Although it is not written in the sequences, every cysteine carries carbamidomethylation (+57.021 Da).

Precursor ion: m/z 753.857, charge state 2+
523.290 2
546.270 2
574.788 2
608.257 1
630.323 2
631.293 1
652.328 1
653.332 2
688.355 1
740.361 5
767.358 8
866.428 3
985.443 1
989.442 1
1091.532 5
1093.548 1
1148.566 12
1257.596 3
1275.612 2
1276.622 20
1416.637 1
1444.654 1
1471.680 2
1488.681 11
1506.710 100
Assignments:
523.29  y4
652.33  y5 +E
767.36  y6 +D
866.43  y7 +V
1091.53  y9 +PQ
546.27  y9²⁺
1148.57  y10 +G
574.79  y10²⁺
1276.62  y11 +Q
740.36  b7
1506.71  prec
Ranked matches:
1. TEQGPQVDETQFK (0.99)
Modifications: none; Formula: C64H99N17O25; Theoretical neutral mass: 1505.6998 Da; Share of listed intensity explained: 84%; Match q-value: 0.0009; From protein: Aldehyde dehydrogenase, mitochondrial (Aldh2, P47738); Residues: 358-370; Protein's organism: Mus musculus; Order not shown by the fragments: T1-E2, P5-Q6, T10-K13

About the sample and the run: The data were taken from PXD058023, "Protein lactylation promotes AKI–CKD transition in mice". The material is from Mus musculus. Enzyme used for proteolysis: trypsin. These spectra were measured on timsTOF Pro. Multiply charged fragments may be listed at their singly charged m/z, since the data were charge-deconvoluted.